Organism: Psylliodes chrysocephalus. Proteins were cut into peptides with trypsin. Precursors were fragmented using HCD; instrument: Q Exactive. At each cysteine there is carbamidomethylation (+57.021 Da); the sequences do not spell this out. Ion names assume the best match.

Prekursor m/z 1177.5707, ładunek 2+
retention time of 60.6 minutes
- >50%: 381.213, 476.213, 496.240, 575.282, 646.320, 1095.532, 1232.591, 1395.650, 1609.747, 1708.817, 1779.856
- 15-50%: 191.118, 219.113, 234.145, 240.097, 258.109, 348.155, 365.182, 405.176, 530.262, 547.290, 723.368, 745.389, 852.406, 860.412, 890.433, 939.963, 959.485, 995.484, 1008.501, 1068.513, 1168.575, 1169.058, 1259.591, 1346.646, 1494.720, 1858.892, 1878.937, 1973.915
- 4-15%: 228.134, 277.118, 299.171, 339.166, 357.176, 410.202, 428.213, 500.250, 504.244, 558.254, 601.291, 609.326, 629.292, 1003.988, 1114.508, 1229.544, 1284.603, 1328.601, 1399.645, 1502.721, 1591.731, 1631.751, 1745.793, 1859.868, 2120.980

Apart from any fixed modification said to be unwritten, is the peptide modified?
None to report.

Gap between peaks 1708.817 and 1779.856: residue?
The gap is 71.039, which matches alanine (A), residue mass 71.037.

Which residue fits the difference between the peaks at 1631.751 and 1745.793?
A difference of 114.042 is observed; it matches asparagine (N), residue mass 114.043.

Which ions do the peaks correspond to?
y2 = 234.145, y3 = 381.213, y4 = 496.240, y5 = 609.326, y6 = 723.368, y7 = 852.406, y9 = 1008.501, y10 = 1095.532, y11 = 1232.591, y12 = 1395.650, y13 = 1494.720, y14 = 1609.747, y15 = 1708.817, y16 = 1779.856, y16^2+ = 890.433, y17 = 1878.937, y17^2+ = 939.963, y18^2+ = 1003.988, y19^2+ = 1068.513, b2 = 219.113, b3 = 348.155, b4 = 476.213, b5 = 575.282, b6 = 646.320, b7 = 745.389, b8 = 860.412, b9 = 959.485, b11 = 1259.591, b12 = 1346.646, b14 = 1502.721, b15 = 1631.751, b16 = 1745.793, b17 = 1858.892, b18 = 1973.915, b19 = 2120.980, y14-H2O = 1591.731, y18-NH3^2+ = 995.484, b5-NH3 = 558.254, b6-NH3 = 629.292, a2 = 191.118, a5 = 547.290, parent-H2O^2+ = 1168.575, parent-NH3^2+ = 1169.058, int. QV = 228.134, int. EQ-H2O = 240.097, int. EQ = 258.109, int. FE = 277.118, int. QVA = 299.171, int. EQV-H2O = 339.166, int. EQV = 357.176, int. FEQ = 405.176, int. EQVA = 428.213, int. FEQV = 504.244

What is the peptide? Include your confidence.
AFEQVAVDVYHSGVENIDFSK
Estimated confidence: 99%

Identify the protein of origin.
Serpin domain-containing protein (PSYICH_LOCUS8965, A0A9P0GFL0), residues 126 to 146.

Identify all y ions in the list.
y2, y3, y4, y5, y6, y7, y9, y10, y11, y12, y13, y14, y15, y16, y17, y18 and y19.

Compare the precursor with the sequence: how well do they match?
The calculated m/z is 1177.5686, so the error is +1.8 ppm.

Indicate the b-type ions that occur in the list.
b2, b3, b4, b5, b6, b7, b8, b9, b11, b12, b14, b15, b16, b17, b18 and b19.